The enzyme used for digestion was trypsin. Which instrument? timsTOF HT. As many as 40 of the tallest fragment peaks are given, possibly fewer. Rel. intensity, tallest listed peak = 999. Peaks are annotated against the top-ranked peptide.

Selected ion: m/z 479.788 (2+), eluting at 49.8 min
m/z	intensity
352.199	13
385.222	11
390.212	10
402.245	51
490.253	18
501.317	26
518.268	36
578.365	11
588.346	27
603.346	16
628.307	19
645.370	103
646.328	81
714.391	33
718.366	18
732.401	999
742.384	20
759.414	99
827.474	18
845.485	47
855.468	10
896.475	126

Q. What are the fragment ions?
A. {"y4": 402.245, "y5": 501.317, "y6": 588.346, "y7": 645.370, "y8": 732.401, "y9": 845.485, "y4-17": 385.222, "y8-18": 714.391, "y9-18": 827.474}

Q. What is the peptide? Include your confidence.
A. LISGSVLGGR [99%]
Another precursor seems to contribute: TILITHLQQTNR [z=3] - y3 390.212, y4 518.268, y5 646.328, y6 759.414, y7 896.475